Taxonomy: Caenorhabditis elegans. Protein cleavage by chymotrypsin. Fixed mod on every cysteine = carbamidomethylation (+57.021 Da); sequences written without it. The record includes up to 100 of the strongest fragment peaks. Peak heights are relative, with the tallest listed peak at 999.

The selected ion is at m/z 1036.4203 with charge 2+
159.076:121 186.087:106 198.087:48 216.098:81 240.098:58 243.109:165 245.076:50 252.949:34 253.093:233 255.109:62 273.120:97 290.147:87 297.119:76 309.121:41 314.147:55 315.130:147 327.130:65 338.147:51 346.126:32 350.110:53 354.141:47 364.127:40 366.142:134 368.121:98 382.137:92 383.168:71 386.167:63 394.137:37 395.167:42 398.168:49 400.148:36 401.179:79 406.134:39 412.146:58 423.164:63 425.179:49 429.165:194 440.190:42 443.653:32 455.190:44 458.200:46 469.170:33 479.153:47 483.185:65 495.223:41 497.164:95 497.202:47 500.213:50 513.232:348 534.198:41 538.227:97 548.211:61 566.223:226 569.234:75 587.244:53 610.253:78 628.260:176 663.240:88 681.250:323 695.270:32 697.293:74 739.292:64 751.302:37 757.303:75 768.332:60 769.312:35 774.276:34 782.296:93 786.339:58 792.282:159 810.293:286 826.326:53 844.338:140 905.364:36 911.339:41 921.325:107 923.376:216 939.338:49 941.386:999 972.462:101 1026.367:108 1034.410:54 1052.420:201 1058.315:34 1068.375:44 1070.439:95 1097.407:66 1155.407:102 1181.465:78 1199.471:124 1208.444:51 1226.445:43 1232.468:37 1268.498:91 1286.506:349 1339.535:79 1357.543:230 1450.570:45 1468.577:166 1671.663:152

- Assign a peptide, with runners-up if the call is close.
  SAGGQGEQASEEPSEDHDEL
Assignment confidence: very high, 99%
Also possible: nothing close

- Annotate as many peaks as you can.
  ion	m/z
b2	159.076
internal-GQ	186.087
b3-18	198.087
b3	216.098
internal-GGQ	243.109
internal-ED	245.076
internal-DH	253.093
b4-18	255.109
b4	273.120
internal-QGE-18	297.119
internal-AGGQ	314.147
internal-QGE	315.130
internal-SEE	346.126
internal-EDH-18	364.127
internal-DHD	368.121
internal-EDH	382.137
b5-18	383.168
internal-GEQA	386.167
b5	401.179
internal-PSED	429.165
b6-18	440.190
b6	458.200
internal-SEDH	469.170
y4-18	495.223
internal-EDHD	497.164
y4	513.232
internal-PSEDH	566.223
b7-18	569.234
b7	587.244
y5-18	610.253
y5	628.260
internal-PSEDHD	681.250
b8-18	697.293
y6-18	739.292
y6	757.303
b9-18	768.332
b9-17	769.312
b9	786.339
y7-18	826.326
y7	844.338
y8-18	923.376
y8	941.386
y9-18	1052.420
y9	1070.439
y10-18	1181.465
y10	1199.471
y11-18	1268.498
y11	1286.506
y12-18	1339.535
y12	1357.543
y13-17	1468.577
y15	1671.663

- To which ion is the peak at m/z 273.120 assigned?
  For m/z 273.120, the assignment is b4: the first 4 residues (SAGG), charge 1+.